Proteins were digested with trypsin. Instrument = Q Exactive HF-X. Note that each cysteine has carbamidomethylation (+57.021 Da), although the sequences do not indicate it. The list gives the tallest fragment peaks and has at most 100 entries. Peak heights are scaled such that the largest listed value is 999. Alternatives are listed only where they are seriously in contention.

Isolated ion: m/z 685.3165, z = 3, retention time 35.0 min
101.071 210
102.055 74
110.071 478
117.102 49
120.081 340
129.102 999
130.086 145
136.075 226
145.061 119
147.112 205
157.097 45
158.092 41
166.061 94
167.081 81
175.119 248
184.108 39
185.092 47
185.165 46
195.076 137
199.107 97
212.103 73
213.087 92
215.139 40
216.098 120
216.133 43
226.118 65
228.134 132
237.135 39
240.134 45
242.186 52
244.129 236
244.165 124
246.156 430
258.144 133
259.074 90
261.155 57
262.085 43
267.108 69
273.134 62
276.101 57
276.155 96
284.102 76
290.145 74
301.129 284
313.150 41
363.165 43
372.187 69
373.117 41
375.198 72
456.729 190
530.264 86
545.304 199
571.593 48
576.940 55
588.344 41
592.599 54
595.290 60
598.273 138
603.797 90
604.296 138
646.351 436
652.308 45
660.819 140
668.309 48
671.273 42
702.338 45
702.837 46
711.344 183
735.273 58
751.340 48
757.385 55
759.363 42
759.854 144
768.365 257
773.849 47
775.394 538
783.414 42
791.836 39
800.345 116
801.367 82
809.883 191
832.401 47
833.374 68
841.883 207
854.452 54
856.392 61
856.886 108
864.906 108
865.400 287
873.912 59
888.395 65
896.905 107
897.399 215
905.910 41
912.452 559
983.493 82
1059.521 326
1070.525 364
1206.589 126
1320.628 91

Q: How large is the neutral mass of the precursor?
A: Using (m/z − 1.00728) × 3, the mass is 2052.928 Da.

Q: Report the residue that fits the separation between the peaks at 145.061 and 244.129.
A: They sit 99.068 apart, and that matches valine (V) (residue mass 99.068).

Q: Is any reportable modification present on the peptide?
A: Yes. Modification(s): oxidation on M5.

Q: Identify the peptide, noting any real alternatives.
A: SGVQM[+15.9949]NTNFFHETGLEAR
Confidence: 99%

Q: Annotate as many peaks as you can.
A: 175.119 (y1); 246.156 (y2); 375.198 (y3); 545.304 (y5); 646.351 (y6); 775.394 (y7); 912.452 (y8); 456.729 (y8 2+); 1059.521 (y9); 530.264 (y9 2+); 1206.589 (y10); 603.797 (y10 2+); 1320.628 (y11); 660.819 (y11 2+); 711.344 (y12 2+); 768.365 (y13 2+); 841.883 (y14 2+); 905.910 (y15 2+); 145.061 (b2); 244.129 (b3); 372.187 (b4); 158.092 (y1-NH3); 757.385 (y7-H2O); 595.290 (y10-NH3 2+); 652.308 (y11-NH3 2+); 702.338 (y12-H2O 2+); 702.837 (y12-NH3 2+); 759.363 (y13-H2O 2+); 759.854 (y13-NH3 2+); 809.883 (y14-CH4SO 2+); 833.374 (y14-NH3 2+); 873.912 (y15-CH4SO 2+); 896.905 (y15-H2O 2+); 897.399 (y15-NH3 2+); 226.118 (b3-H2O); 216.133 (a3); 129.102 (int. GV-CO); 157.097 (int. GV); 216.098 (int. NT); 228.134 (int. VQ); 262.085 (int. M[+15.9949]N); 267.108 (int. HE); 276.101 (int. QM[+15.9949]); 363.165 (int. TNF); 101.071 (Imm-Q); 102.055 (Imm-E); 110.071 (Imm-H); 120.081 (Imm-F)

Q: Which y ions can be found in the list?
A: y1, y2, y3, y5, y6, y7, y8, y9, y10, y11, y12, y13, y14 and y15.

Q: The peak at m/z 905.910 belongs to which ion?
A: The peak at m/z 905.910 comes from y15 2+, that is, the last 15 residues (QMNTNFFHETGLEAR), charge 2+.